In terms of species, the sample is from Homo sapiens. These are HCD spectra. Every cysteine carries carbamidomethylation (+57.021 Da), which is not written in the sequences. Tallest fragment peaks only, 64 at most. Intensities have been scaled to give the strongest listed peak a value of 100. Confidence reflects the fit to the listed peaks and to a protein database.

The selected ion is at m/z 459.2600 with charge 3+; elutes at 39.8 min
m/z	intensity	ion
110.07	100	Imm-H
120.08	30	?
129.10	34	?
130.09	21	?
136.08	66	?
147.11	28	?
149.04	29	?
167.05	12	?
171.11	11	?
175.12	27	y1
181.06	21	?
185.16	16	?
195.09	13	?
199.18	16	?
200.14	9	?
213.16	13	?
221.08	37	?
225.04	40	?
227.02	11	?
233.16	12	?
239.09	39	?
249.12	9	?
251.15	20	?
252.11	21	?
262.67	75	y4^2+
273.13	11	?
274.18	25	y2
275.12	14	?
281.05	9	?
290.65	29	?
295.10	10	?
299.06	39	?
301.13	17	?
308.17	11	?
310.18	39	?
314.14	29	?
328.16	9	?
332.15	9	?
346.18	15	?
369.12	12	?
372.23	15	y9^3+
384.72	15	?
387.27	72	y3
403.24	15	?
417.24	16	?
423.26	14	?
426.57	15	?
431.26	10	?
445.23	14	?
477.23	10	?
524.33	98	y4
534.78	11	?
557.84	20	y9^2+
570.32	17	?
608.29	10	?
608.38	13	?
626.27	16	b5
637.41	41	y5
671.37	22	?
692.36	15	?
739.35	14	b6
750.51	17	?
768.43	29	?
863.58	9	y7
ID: NM[+15.9949]HNLLIHLVR (prob. 0.90)
Mods: oxidation on M2 | Molecular formula: C60H102N20O15S | Mass error: +2.0 ppm | Cleavages seen: 8 of 10 | Organism: Homo sapiens | Neutral mass: 1374.758 Da | Residues the ladder does not order: N1-M2, H3-N4